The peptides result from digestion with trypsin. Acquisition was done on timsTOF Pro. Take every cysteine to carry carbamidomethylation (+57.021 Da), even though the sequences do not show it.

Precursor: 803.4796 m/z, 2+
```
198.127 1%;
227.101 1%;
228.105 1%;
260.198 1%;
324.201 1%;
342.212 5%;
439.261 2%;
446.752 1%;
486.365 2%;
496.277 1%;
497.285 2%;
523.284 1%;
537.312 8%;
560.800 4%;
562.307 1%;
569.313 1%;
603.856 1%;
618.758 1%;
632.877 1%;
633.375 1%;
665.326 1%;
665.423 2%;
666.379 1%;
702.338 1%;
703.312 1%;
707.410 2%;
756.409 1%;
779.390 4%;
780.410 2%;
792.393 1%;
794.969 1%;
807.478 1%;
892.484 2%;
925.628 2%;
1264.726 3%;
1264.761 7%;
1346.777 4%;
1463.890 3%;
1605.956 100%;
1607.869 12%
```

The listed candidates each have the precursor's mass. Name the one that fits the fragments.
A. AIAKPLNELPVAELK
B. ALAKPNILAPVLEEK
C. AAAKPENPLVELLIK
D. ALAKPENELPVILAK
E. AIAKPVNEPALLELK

Answer: C (AAAKPENPLVELLIK). Ion types: b and y; matched: 2 for A, 0 for B, 13 for C, 0 for D and 3 for E.

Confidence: 99%
Fragment annotation:
260.198	y2+
324.201	b4-H2O+
342.212	b4+
439.261	b5+
446.752	b9++
486.365	y4+
496.277	b10++
560.800	b11++
632.877	y11++
633.375	y11++ 13C
665.326	b7-NH3+
665.423	int. PLVELL
779.390	b8+
794.969	prec-NH3++
892.484	b9+
1264.761	y11+
1346.777	b13+
1463.890	y13+
1605.956	prec+